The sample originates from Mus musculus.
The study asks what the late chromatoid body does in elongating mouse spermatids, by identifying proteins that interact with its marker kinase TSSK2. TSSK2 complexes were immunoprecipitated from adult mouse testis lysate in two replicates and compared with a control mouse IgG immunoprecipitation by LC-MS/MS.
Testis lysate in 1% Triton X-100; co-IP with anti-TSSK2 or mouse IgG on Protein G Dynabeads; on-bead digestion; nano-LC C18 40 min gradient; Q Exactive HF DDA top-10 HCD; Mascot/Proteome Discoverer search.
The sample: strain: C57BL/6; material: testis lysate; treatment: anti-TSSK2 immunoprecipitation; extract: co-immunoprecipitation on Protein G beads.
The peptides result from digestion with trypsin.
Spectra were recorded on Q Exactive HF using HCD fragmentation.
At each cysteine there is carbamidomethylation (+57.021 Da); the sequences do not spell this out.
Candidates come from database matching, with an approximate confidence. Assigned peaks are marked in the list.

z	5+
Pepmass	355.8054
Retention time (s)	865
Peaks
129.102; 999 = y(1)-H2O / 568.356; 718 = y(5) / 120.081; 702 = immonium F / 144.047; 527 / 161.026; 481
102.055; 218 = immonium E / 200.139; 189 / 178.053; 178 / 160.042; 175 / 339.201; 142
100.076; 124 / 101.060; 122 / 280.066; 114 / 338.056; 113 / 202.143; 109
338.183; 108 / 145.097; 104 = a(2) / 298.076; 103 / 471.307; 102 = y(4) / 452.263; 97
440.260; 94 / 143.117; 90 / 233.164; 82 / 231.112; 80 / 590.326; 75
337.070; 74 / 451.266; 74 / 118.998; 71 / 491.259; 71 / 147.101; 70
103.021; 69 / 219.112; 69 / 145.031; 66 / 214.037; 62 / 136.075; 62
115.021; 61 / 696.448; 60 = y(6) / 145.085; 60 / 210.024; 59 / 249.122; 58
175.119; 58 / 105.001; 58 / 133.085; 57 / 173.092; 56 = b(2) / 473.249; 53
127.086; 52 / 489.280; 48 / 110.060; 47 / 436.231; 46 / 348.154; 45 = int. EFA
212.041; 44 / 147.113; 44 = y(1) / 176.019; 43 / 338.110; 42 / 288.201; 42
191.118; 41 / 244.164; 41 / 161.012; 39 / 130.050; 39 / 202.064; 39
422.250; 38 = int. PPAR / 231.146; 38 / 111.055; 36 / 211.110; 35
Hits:
1. ATGKGFVEFAAKPPARK (confidence 0.90)
Mods: none | Formula: C82H131N23O21 | Calculated mass: 1773.9890 Da | Mass error: +0.9 ppm | Explained intensity: 39% | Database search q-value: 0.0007 | From protein: Paraspeckle component 1 (Pspc1, Q8R326) | Protein positions: 194-210 | Taxon: Mus musculus | Observed mass: 1773.991 Da | Order taken from the database: A1-T2, G3-A11, P14-R16